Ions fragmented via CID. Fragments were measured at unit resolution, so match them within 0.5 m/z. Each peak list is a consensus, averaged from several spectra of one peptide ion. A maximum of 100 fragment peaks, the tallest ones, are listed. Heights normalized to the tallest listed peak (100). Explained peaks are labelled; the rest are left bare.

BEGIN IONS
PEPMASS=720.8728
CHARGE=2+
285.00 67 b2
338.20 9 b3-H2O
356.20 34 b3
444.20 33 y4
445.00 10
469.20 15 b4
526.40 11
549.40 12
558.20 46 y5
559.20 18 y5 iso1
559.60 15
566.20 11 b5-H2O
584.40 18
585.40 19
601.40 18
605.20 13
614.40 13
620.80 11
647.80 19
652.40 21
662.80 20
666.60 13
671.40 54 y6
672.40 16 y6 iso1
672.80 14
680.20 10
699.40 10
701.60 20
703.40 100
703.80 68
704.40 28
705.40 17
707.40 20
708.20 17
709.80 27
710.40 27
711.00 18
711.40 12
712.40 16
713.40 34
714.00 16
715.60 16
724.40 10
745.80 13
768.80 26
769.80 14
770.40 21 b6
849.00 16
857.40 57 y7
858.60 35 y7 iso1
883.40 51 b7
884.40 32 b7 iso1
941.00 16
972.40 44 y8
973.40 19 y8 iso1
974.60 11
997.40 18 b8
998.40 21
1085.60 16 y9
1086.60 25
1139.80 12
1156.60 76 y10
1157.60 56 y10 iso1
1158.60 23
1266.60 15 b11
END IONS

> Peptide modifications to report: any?
Modifications to report: none.

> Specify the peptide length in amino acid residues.
Length: 12 residues.

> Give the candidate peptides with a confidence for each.
FHALDWINPTAR (confident, 99%)

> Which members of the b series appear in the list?
b2, b3, b4, b6, b7, b8 and b11.

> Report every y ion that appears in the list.
y4, y5, y6, y7, y8, y9 and y10.

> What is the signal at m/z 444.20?
It is y4 at m/z 444.20: the last 4 residues (PTAR), charge 1+.